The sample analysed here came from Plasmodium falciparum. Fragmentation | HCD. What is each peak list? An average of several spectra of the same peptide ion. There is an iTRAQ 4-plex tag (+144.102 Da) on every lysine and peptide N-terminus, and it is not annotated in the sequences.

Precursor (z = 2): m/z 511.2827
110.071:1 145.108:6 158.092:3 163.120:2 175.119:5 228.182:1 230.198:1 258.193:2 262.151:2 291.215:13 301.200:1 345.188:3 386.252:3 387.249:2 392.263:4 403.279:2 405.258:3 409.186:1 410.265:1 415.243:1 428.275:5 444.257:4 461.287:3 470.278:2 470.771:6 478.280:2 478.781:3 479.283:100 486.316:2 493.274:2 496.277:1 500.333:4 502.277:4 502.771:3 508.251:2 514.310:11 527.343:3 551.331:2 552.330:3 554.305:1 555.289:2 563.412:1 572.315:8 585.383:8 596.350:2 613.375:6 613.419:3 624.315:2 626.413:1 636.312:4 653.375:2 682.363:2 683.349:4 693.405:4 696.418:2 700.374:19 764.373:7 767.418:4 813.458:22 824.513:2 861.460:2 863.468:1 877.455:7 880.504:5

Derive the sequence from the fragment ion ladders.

Charge 2+ and m/z 511.2827 put the neutral mass of the precursor at 1020.551 Da.

y fragments, read from the C-terminus, starting with one water and one proton (19.018):
y1 175.119: +156.101 = R
y2 262.151: +87.032 = S
y3 409.186: +147.035 = M(+15.99)
y4 508.251: +99.065 = V
y5 636.312: +128.061 = Q
y6 764.373: +128.061 = Q
Difference between MH+ and the last y ion: 257.19 = L/I with the terminal +144.10

b fragments, read from the N-terminus, starting with one proton (1.007):
b1 258.193: +257.186 = L/I with the terminal +144.10
b2 386.252: +128.059 = Q
b3 514.310: +128.058 = Q
b4 613.375: +99.065 = V
Difference between MH+ less water and the last b ion: 390.17 = residues not identified by this step

The matched sequence, LQQVM(+15.99)SR, has a theoretical mass of 1020.551 Da. These steps cannot tell L from I.

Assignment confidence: almost certain, 99%
Labelled peaks: 175.12: y1; 262.15: y2; 409.19: y3; 508.25: y4; 636.31: y5; 764.37: y6; 258.19: b1; 386.25: b2; 514.31: b3; 613.38: b4; 158.09: y1-NH3; 345.19: y3-CH4SO; 444.26: y4-CH4SO; 572.32: y5-CH4SO; 700.37: y6-CH4SO; 596.35: b4-NH3; 696.42: b5-CH4SO; 230.20: a1; 486.32: a3; 585.38: a4; 479.28: precursor-CH4SO²⁺; 502.28: precursor-H2O²⁺; 502.77: precursor-NH3²⁺; 145.11: cleaved tag